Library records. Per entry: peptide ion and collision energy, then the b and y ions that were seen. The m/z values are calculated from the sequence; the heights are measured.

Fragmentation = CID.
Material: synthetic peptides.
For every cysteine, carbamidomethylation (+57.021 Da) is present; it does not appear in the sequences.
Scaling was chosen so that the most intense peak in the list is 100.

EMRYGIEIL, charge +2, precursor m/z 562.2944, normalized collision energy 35
[245.186, 15] <y2>
[261.090, 2] <b2>
[374.229, 8] <y3>
[375.684, 2] <b6^2+>
[417.191, 8] <b3>
[432.253, 8] <y7^2+>
[440.205, 13] <b7^2+>
[487.313, 31] <y4>
[496.747, 100] <b8^2+>
[497.773, 33] <y8^2+>
[544.334, 19] <y5>
[580.255, 2] <b4>
[637.276, 2] <b5>
[707.397, 5] <y6>
[750.360, 16] <b6>
[863.499, 7] <y7>
[879.403, 42] <b7>
[992.487, 16] <b8>

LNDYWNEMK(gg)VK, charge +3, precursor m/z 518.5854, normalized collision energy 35
[147.113, 2] <y1>
[228.134, 26] <b2>
[244.663, 3] <y3^2+>
[246.181, 24] <y2>
[310.183, 15] <y4^2+>
[343.161, 15] <b3>
[374.705, 8] <y5^2+>
[431.726, 36] <y6^2+>
[488.319, 100] <y3>
[506.225, 28] <b4>
[524.766, 8] <y7^2+>
[606.297, 29] <y8^2+>
[619.360, 100] <y4>
[654.788, 31] <b9^2+>
[663.811, 85] <y9^2+>
[692.304, 25] <b5>
[704.322, 13] <b10^2+>
[720.832, 80] <y10^2+>
[748.402, 34] <y5>
[806.347, 19] <b6>
[862.445, 10] <y6>
[935.389, 23] <b7>
[1048.524, 3] <y7>
[1066.430, 2] <b8>

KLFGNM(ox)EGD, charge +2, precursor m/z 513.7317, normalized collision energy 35
[191.066, 24] <y2>
[242.186, 35] <b2>
[320.109, 11] <y3>
[354.181, 3] <b6^2+>
[389.255, 75] <b3>
[418.702, 19] <b7^2+>
[446.276, 31] <b4>
[447.213, 60] <b8^2+>
[467.144, 40] <y4>
[560.319, 20] <b5>
[581.187, 18] <y5>
[638.209, 87] <y6>
[707.354, 39] <b6>
[785.277, 100] <y7>
[836.397, 78] <b7>
[893.419, 48] <b8>
[898.361, 2] <y8>

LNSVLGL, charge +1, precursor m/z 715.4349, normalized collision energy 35
[228.134, 3] <b2>
[302.207, 5] <y3>
[315.166, 9] <b3>
[401.276, 4] <y4>
[414.235, 65] <b4>
[488.308, 18] <y5>
[527.319, 100] <b5>
[584.340, 46] <b6>
[602.351, 7] <y6>

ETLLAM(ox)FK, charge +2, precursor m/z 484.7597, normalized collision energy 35
[147.113, 1] <y1>
[231.098, 3] <b2>
[294.181, 15] <y2>
[313.173, 2] <y5^2+>
[344.182, 2] <b3>
[369.715, 11] <y6^2+>
[420.238, 1] <y7^2+>
[441.217, 53] <y3>
[457.266, 12] <b4>
[512.254, 100] <y4>
[528.303, 2] <b5>
[625.338, 26] <y5>
[738.422, 9] <y6>
[822.407, 1] <b7>
[839.470, 1] <y7>